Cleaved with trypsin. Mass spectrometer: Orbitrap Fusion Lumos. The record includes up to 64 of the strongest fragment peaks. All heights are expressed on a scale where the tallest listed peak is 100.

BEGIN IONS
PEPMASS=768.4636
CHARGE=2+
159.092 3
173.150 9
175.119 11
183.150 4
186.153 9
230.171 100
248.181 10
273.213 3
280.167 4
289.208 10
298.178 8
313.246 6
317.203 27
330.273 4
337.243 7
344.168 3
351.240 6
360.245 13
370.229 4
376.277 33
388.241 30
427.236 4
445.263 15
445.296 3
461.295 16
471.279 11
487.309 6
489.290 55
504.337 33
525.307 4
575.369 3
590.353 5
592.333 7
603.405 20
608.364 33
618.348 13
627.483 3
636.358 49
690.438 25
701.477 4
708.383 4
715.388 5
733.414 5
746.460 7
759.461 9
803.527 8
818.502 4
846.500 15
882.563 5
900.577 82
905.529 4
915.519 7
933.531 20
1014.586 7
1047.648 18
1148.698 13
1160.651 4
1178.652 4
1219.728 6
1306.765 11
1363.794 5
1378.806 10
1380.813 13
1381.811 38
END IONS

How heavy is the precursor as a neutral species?
1534.913 Da, where the mass equals 2 times (m/z − 1.00728).

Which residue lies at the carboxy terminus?
K = lysine.

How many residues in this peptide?
The peptide has 10 residues.

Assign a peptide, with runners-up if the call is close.
[TMT6plex]-LLYAGADVQK[TMT6plex]
How sure: very high, 98%

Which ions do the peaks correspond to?
376.277: y(1)
504.337: y(2)
603.405: y(3)
846.500: y(6)
690.438: b(4)
818.502: b(6)
933.531: b(7)
1160.651: b(9)
487.309: y(2)-NH3
915.519: b(7)-H2O
1014.586: b(8)-H2O
905.529: a(7)
759.461: p-H2O²⁺
230.171: intact tag

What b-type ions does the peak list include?
b4, b6, b7 and b9.

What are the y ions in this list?
y1, y2, y3 and y6.

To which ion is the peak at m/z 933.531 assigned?
mz=933.531; ion=b(7); description=the first 7 residues (LLYAGAD), charge 1+